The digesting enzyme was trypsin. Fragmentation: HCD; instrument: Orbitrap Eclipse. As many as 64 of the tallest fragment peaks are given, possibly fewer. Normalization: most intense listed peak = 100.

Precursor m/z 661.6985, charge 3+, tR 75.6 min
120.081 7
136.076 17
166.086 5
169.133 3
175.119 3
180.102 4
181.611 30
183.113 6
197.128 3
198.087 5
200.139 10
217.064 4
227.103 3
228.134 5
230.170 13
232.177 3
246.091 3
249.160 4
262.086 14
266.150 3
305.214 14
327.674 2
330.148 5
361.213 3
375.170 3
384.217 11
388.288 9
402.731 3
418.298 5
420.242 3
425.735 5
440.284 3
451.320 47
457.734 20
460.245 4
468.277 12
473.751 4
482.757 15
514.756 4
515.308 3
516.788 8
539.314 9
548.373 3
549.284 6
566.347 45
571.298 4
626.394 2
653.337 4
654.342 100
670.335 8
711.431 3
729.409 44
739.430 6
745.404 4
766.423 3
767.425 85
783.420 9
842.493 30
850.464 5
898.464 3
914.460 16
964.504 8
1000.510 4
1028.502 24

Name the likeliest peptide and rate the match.
(+304.21)-YADLM(+15.99)NILYDK(+304.21) [near certain, 99%]

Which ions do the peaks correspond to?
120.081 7 ?
136.076 17 imm. Y
166.086 5 ?
169.133 3 ?
175.119 3 ?
180.102 4 ?
181.611 30 ?
183.113 6 ?
197.128 3 ?
198.087 5 ?
200.139 10 NI-CO internal
217.064 4 ?
227.103 3 ?
228.134 5 NI internal
230.170 13 ?
232.177 3 ?
246.091 3 ?
249.160 4 ?
262.086 14 M(+15.99)N internal
266.150 3 ?
305.214 14 tag ion
327.674 2 ?
330.148 5 ?
361.213 3 ?
375.170 3 LM(+15.99)N internal
384.217 11 ?
388.288 9 ?
402.731 3 ?
418.298 5 ?
420.242 3 ?
425.735 5 ?
440.284 3 a1+
451.320 47 y1+
457.734 20 ?
460.245 4 ?
468.277 12 b1+
473.751 4 ?
482.757 15 ?
514.756 4 ?
515.308 3 ?
516.788 8 ?
539.314 9 b2+
548.373 3 ?
549.284 6 ?
566.347 45 y2+
571.298 4 ?
626.394 2 ?
653.337 4 ?
654.342 100 b3+
670.335 8 ?
711.431 3 ?
729.409 44 y3+
739.430 6 a4+
745.404 4 ?
766.423 3 ?
767.425 85 b4+
783.420 9 ?
842.493 30 y4+
850.464 5 b5-CH4SO+
898.464 3 ?
914.460 16 b5+
964.504 8 b6-CH4SO+
1000.510 4 a6+
1028.502 24 b6+

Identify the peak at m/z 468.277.
m/z 468.277 is assigned as b1+, that is, the first residue (Y), charge 1+.

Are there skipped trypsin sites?
Missed sites: 0.